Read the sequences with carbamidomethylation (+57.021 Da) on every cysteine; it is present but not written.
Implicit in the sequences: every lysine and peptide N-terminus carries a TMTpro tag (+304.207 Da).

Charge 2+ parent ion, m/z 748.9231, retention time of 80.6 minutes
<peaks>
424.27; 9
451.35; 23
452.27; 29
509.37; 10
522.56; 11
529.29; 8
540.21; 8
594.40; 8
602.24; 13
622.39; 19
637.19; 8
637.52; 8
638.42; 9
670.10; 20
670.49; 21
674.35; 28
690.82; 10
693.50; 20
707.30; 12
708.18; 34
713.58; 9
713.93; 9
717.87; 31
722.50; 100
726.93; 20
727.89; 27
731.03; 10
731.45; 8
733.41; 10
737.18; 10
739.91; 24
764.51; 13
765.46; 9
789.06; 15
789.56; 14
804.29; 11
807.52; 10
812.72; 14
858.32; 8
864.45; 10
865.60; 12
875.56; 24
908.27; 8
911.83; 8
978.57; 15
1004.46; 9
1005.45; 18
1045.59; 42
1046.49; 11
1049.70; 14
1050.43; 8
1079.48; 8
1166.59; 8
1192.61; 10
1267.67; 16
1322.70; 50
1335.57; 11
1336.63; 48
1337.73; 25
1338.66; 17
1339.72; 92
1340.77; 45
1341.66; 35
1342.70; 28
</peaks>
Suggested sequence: FGLAATLATGDR (firm)
PTMs: only the fixed ones
Calculated monoisotopic mass: 1495.8319 Da
Precursor mass error: -0.2 ppm
Share of listed intensity explained: 27%
Cleavages seen: 9 of 11
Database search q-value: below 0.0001
Protein match: 5-carboxymethyl-2-hydroxymuconate semialdehyde dehydrogenase (KY5_2590c, A0A291Q7U1)
Observed mass: 1495.832 Da
Order not fixed by the main ion series: T9-D11
Identified fragments: 424.27 [a1], 452.27 [b1], 509.37 [b2], 594.40 [a3], 622.39 [b3], 693.50 [b4], 733.41 [y7], 739.91 [precursor-H2O++], 764.51 [b5], 804.29 [y8], 858.32 [y9-NH3], 865.60 [b6], 875.56 [y9], 978.57 [b7], 1045.59 [y11], 1046.49 [y11 iso1], 1049.70 [b8], 1322.70 [b11]

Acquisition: The sample comes from Streptomyces formicae. Recorded for this sample: material: whole-cell biomass; medium: SFM agar; time: 5 days growth. For digestion, trypsin was used. Spectra from Orbitrap Eclipse, fragmentation method CID. Fragment masses are of low resolution, good to about 0.5 m/z.